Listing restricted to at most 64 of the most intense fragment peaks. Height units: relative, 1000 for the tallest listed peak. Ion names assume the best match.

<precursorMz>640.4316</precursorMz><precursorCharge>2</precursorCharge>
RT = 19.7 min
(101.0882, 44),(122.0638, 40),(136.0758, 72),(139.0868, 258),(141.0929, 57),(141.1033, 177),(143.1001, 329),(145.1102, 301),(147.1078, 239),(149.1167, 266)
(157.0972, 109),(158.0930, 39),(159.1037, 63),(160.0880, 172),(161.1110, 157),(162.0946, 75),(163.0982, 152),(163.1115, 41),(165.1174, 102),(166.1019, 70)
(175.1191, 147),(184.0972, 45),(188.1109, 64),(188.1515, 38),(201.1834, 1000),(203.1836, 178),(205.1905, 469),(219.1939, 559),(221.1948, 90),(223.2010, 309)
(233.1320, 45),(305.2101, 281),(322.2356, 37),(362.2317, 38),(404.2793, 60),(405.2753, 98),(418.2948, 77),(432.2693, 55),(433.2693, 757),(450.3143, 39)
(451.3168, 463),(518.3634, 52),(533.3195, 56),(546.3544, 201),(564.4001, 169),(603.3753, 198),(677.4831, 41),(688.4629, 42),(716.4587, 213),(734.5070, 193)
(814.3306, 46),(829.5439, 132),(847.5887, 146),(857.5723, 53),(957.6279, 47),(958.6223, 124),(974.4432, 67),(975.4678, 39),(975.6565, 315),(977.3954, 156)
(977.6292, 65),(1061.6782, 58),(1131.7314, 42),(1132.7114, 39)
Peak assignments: 433.2693 b2; 451.3168 y1; 305.2101 whole tag; 716.4587 b5; 546.3544 b3; 603.3753 b4; 734.5070 y4; 564.4001 y2; 847.5887 y5; 829.5439 b6; 405.2753 a2; 518.3634 a3; 688.4629 a5; 677.4831 y3
Sequences that fit: {"[iTRAQ8plex]-AGLGILK[iTRAQ8plex]": "high"}
Modified residues: an iTRAQ 8-plex tag on the N-terminus and an iTRAQ 8-plex tag on K7 | Calculated mass: 1278.8485 Da | Mass error: +0.1 ppm | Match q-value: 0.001 | Species: Acanthochromis polyacanthus

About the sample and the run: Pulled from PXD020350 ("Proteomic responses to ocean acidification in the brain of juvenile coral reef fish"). The sample comes from Acanthochromis polyacanthus. The study examines how elevated CO2 (short-term, long-term developmental and inter-generational exposure) affects the brain proteome of 5-week-old juvenile spiny damselfish whose parents were either behaviourally sensitive or tolerant to elevated CO2. Pools of three brains per treatment and parental phenotype were labelled with iTRAQ 8-plex, giving two experiments (two family lines) each mixing four CO2 treatments for two parental phenotypes. Experimental condition: material: whole brain; time: juvenile, 5 weeks old; extract: protein, tryptic peptides, SCX fractionated; mixed channels: control and elevated CO2 (short-term, long-term, inter-generational) for sensitive and tolerant parental phenotypes. Proteins were cut into peptides with trypsin. Spectra from Q Exactive HF.